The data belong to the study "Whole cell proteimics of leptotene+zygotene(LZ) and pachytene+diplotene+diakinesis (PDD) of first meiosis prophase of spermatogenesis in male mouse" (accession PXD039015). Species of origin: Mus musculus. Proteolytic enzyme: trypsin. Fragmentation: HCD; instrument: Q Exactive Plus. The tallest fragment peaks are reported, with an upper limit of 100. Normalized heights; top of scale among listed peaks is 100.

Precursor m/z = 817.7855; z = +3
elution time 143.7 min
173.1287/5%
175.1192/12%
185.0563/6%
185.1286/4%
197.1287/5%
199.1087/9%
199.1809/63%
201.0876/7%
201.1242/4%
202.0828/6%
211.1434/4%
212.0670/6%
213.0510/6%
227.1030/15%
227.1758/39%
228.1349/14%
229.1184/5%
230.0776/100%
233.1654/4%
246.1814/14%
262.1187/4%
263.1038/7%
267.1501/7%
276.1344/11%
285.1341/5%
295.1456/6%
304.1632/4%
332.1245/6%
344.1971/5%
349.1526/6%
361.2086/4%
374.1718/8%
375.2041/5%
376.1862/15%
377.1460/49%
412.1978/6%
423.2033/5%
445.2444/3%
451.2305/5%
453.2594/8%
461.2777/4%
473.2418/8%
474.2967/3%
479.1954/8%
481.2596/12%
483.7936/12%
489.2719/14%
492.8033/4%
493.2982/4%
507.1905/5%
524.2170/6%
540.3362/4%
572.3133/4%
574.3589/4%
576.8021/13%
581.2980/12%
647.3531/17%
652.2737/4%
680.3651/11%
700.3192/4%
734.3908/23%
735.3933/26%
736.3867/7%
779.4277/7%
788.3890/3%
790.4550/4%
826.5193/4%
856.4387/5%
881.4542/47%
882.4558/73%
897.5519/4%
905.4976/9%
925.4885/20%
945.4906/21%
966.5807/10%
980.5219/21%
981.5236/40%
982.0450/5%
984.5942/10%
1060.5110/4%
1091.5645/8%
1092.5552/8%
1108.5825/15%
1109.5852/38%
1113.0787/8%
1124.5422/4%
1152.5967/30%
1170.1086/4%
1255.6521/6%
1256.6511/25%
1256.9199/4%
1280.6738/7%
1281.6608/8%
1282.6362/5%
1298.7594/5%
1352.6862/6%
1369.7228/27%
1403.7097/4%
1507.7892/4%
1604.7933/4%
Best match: LLFDIPVFHPLVDPTSGELDVK
P(correct): 90%
Monoisotopic mass: 2450.3097 Da; Mass error: +10.2 ppm; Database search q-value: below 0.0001; Precursor neutral mass: 2450.335 Da; Residues the ladder does not order: F3-D4, P6-H9, P10-V12, P14-E18, V21-K22
Matched peaks:
a2 199.1809
b2 227.1758
y2 246.1814
internal PVF 344.1971
y3 361.2086
internal LFD 376.1862
a4 461.2777
internal FDIP 473.2418
y4 474.2967
internal PVFH 481.2596
b4 489.2719
y17^2 925.4885
y9 945.4906
b18-H2O^2 980.5219
y10 1060.5110
y20^2 1113.0787
y12-NH3 1255.6521
y13-NH3 1352.6862
y13 1369.7228
Probably co-isolated: DNFFQVFSPVFER (2+, m/z 816.40): y1 175.1192, b2 230.0776, y2 304.1632, b3 377.1460, y3 451.2305, b4 524.2170, y5 647.3531, b5 652.2737, y7 881.4542, y9 1108.5825